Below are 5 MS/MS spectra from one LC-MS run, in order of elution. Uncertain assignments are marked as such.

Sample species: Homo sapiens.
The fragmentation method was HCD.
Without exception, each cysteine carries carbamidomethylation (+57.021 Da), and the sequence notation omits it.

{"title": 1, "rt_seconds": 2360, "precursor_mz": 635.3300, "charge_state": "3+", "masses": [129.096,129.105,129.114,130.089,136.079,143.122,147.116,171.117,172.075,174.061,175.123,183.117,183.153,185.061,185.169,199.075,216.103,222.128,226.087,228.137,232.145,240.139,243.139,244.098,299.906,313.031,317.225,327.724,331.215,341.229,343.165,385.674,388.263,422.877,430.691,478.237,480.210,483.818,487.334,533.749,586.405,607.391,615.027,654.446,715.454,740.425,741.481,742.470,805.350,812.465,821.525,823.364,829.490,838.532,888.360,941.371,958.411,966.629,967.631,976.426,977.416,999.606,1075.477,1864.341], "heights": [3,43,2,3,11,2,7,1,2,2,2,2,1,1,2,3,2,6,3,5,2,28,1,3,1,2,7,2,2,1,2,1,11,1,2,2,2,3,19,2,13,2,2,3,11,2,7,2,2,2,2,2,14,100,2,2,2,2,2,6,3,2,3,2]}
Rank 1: (+42.01)-NVDNKEYAVNEVVAGIK
Confidence in the match: tentative
Neutral mass: 1902.968 Da
Marked peaks: 136.08: immonium Y, 228.14: a2, 343.17: a3, 388.26: y4, 480.21: b8-NH3^2, 812.47: y8-NH3, 829.49: y8, 888.36: b7-NH3, 958.41: b8-H2O, 976.43: b8

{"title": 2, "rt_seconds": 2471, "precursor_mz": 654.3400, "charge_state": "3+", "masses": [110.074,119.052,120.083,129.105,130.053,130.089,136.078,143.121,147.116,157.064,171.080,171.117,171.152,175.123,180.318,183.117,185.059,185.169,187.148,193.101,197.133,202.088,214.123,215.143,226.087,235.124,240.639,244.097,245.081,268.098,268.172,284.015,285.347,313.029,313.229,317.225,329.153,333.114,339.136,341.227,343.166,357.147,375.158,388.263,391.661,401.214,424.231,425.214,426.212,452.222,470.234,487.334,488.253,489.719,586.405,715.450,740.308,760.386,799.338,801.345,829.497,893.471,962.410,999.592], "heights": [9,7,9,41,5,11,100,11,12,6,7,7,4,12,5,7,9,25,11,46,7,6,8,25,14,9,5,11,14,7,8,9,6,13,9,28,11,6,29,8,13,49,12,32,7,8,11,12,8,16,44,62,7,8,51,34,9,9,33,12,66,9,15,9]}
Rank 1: (+42.01)-GNVDNKEYAVNEVVAGIK
Confidence in the match: tentative
Neutral mass: 1959.998 Da
Marked peaks: 136.08: immonium Y, 317.23: y3, 388.26: y4, 962.41: b8, 999.59: y10

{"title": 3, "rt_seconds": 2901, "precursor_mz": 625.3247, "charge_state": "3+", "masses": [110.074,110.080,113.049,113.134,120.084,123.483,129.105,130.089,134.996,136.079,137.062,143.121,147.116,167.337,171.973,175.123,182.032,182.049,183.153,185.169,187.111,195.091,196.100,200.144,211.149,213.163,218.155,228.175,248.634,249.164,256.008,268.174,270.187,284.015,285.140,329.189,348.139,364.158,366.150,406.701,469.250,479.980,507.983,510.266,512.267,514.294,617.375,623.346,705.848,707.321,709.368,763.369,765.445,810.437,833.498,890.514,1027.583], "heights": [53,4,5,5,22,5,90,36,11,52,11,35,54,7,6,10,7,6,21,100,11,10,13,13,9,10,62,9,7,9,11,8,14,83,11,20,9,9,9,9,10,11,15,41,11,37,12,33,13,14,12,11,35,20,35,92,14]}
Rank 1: (+42.01)-ERVLCFHGPLLYEAK
Confidence in the match: tentative
Next best: RACYGVLRFIM(+15.99)ESGAK (speculative)
The fragments do not clearly separate these candidates.
Neutral mass: 1872.952 Da
Marked peaks for the first candidate: 110.07: immonium H, 120.08: immonium F, 136.08: immonium Y, 623.35: y5, 890.51: y8

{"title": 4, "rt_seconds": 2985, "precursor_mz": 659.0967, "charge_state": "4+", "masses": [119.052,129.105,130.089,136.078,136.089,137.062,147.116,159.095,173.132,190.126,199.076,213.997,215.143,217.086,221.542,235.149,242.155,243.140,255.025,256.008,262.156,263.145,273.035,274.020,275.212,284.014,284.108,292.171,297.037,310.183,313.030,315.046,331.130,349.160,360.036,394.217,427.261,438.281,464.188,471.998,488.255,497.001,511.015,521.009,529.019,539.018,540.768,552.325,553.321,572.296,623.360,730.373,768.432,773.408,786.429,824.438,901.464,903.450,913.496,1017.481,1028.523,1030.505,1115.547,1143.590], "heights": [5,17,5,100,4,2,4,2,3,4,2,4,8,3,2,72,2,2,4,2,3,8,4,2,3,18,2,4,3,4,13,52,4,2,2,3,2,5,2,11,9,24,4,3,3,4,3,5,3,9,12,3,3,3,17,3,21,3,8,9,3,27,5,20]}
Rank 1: LFYLPAKKN(+0.98)VDSILEDYANYKK
Confidence in the match: tentative
Next best: LFYLPAKKNVDSILEDYANYKK as its M+1 isotope (speculative)
Either deamidation, or the instrument picked a heavier isotope.
Organism: Homo sapiens | Neutral mass: 2632.358 Da
Marked peaks for the first candidate: 129.11: y1-H2O, 130.09: y1-NH3, 136.08: immonium Y, 147.12: y1, 275.21: y2, 349.16: int(YAN), 438.28: y3, 464.19: int(DYAN), 552.33: y4, 572.30: y9^2, 623.36: y5, 786.43: y6, 901.46: y7, 1030.51: y8, 1143.59: y9

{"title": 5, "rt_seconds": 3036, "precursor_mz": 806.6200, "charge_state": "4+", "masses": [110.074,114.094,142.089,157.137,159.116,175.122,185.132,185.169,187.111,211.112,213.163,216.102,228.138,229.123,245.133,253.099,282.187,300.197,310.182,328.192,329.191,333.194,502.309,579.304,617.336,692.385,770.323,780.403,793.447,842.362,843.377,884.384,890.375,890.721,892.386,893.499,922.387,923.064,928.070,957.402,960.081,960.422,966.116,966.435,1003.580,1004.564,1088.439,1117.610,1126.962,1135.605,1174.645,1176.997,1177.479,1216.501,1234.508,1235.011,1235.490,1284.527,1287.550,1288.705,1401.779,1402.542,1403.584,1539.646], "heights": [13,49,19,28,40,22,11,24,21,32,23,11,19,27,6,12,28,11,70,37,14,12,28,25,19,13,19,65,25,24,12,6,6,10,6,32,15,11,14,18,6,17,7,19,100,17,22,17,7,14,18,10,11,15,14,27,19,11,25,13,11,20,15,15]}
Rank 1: (+42.01)-VSVINTVDTSHEDMIHDAQMDYYGTRLA
Confidence in the match: tentative
Neutral mass: 3222.451 Da
Marked peaks: 110.07: immonium H, 114.09: a1, 142.09: b1, 185.13: y2-H2O, 211.11: b2-H2O, 229.12: b2, 300.20: a3, 310.18: b3-H2O, 328.19: b3, 966.12: y25^3